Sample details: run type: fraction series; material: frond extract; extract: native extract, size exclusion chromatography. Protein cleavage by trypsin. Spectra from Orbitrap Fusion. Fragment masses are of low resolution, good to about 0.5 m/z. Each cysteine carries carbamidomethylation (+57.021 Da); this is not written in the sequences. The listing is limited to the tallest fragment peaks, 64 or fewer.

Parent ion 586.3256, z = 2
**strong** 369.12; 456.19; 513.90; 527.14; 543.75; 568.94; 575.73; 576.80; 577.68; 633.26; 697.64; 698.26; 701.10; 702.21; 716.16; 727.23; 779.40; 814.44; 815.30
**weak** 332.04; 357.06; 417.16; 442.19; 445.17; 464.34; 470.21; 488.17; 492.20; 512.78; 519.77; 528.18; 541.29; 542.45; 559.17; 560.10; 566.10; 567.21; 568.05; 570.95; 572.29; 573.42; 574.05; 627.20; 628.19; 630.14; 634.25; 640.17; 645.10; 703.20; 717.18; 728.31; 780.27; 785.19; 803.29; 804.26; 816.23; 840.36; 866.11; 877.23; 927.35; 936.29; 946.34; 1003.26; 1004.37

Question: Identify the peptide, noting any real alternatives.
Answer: PAYISIASPPR (prob. 99%)

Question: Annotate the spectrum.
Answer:
m/z 332.04: b3
m/z 369.12: y3
m/z 417.16: a4
m/z 445.17: b4
m/z 456.19: y4
m/z 527.14: y5
m/z 528.18: y5 M+1
m/z 627.20: b6-H2O
m/z 640.17: y6
m/z 645.10: b6
m/z 698.26: b7-H2O
m/z 716.16: b7
m/z 717.18: b7 M+1
m/z 727.23: y7
m/z 728.31: y7 M+1
m/z 803.29: b8
m/z 840.36: y8
m/z 1003.26: y9
m/z 1004.37: y9 M+1

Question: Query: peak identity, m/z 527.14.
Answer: The peak at m/z 527.14 belongs to y5, i.e. the last 5 residues (ASPPR), charge 1+.